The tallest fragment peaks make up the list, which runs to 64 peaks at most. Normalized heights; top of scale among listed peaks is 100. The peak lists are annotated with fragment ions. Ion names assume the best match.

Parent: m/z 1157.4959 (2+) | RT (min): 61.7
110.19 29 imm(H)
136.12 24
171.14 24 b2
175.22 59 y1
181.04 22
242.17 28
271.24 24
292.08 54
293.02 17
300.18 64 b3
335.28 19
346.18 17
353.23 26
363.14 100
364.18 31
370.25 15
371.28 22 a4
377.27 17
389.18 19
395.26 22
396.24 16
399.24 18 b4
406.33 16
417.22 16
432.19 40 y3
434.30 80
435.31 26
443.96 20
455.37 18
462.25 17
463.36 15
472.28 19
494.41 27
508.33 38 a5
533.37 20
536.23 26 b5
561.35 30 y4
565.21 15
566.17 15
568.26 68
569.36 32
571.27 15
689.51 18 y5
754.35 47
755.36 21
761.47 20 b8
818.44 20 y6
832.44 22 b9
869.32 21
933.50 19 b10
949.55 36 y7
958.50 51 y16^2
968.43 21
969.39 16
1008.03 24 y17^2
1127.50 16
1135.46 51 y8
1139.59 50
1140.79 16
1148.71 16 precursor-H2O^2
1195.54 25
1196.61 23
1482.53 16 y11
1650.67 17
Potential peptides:
#1 IGEVHD[Dehydrated]GAATMDWMEQEQER (prob. 0.85)
#2 another sequence or form (prob. 0.15)
Calculated monoisotopic mass: 2312.9790 Da
Mass error: -0.8 ppm
Share of listed intensity explained: 36%
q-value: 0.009
Precursor neutral mass: 2312.977 Da

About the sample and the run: Sampled organism(s): Salmonella phage SPN3US. Sample details: material: cells; medium: M9CA medium with glucose. The protease used was trypsin. Tandem mass spectra were obtained on Orbitrap Fusion Lumos. Low-resolution MS/MS; allow 0.5 m/z on fragment masses.